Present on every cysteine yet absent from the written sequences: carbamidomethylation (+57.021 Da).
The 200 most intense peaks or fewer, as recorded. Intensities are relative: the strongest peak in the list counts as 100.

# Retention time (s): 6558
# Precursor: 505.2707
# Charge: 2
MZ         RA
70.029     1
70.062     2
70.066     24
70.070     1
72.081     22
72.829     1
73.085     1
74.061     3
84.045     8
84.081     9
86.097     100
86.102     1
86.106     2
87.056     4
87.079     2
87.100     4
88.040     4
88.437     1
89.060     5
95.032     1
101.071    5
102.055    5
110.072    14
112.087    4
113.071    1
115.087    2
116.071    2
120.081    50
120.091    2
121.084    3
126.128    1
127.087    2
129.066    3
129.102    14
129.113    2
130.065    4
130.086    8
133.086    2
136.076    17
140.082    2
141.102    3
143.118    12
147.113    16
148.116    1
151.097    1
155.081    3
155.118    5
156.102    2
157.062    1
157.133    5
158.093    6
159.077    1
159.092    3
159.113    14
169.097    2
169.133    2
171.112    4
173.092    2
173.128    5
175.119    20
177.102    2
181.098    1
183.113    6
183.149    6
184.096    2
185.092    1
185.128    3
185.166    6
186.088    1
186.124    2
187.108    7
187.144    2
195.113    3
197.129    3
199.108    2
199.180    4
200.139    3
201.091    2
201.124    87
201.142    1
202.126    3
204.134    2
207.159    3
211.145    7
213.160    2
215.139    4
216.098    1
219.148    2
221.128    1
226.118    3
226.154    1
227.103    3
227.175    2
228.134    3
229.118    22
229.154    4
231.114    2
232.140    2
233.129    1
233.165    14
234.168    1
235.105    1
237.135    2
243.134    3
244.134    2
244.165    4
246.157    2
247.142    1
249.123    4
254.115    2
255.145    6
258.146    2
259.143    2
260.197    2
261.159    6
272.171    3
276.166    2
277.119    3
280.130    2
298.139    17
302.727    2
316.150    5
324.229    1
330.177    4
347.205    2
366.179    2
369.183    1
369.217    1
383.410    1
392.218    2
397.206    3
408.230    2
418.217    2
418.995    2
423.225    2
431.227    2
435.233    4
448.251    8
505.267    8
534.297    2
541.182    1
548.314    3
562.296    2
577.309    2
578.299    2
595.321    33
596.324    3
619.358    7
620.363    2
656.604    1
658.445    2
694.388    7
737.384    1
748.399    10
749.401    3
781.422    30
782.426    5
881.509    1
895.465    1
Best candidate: N[+0.9840]LSVFTTAR - secure, 99%
Mods: deamidation on N1 | Precursor error: +2.8 ppm | Matched intensity: 54% | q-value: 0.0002 | Source protein: Large ribosomal subunit protein eL20 (rpl-18A, O44480) | Location: 166-174 | Protein's organism: Caenorhabditis elegans | Residues the ladder does not order: N1-L2
Fragment matches: immonium V 72.081; immonium V iso1 73.085; immonium T 74.061; immonium L/I 86.097; a1 88.040; immonium R-NH3 112.087; immonium F 120.081; immonium F iso1 121.084; immonium R 129.113; int(TA-H2O) 155.081; y1-NH3 158.093; int(SV-CO) 159.113; int(SV-H2O) 169.097; int(TA) 173.092; y1 175.119; int(SV) 187.108; a2 201.124; a2 iso1 202.126; int(VF-CO) 219.148; int(FT-CO) 221.128; b2 229.118; int(FT-H2O) 231.114; y2 246.157; int(VF) 247.142; int(FT) 249.123; b3-H2O 298.139; b3 316.150; y3-NH3 330.177; y3 347.205; b4-H2O 397.206; y4-NH3 431.227; y4 448.251; precursor++ 505.267; y5-H2O 577.309; y5-NH3 578.299; y5 595.321; y5 iso1 596.324; y6 694.388; y7 781.422; y7 iso1 782.426

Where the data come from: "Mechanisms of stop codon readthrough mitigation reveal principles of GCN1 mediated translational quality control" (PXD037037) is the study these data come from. Species listed for the study: Caenorhabditis elegans and Homo sapiens. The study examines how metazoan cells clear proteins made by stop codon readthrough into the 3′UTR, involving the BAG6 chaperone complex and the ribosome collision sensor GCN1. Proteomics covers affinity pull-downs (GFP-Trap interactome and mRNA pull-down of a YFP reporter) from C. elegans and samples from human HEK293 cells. Proteolysis was carried out with trypsin. Peptides were fragmented with HCD and the spectra were recorded on Q Exactive HF.